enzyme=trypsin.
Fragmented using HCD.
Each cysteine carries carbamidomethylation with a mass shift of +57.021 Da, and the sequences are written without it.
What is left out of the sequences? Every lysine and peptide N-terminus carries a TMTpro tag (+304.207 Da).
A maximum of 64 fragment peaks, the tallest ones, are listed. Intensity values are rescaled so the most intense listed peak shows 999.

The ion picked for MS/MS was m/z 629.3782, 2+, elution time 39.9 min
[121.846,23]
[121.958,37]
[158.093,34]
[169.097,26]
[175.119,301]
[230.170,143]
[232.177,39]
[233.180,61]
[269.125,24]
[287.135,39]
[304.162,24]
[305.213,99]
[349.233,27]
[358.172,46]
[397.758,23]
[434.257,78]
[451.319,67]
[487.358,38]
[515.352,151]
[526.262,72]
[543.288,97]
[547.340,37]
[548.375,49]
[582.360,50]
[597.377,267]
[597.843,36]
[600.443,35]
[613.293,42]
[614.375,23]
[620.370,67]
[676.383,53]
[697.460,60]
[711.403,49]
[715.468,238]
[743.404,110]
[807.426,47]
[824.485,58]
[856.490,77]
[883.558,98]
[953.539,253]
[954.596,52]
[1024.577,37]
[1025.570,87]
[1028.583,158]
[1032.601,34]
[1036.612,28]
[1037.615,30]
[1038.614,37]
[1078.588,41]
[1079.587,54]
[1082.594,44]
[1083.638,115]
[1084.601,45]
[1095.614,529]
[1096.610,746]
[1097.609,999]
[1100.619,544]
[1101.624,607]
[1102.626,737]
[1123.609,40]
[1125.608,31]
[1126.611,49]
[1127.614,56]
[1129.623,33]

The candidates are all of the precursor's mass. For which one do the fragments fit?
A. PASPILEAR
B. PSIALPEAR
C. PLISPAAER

C, which is PLISPAAER. In terms of matched b and y ions, the counts are 4 for A, 4 for B and 10 for C.

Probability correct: 99%
Fragment ions:
  158.09 y1-NH3
  175.12 y1
  287.14 y2-NH3
  304.16 y2
  305.21 tag ion
  358.17 y3-NH3
  487.36 a2
  515.35 b2
  526.26 y5-NH3
  543.29 y5
  600.44 a3
  613.29 y6-NH3
  620.37 parent-H2O²⁺
  697.46 b4-H2O
  715.47 b4
  743.40 y7
  856.49 y8
  883.56 b6
  954.60 b7
  1083.64 b8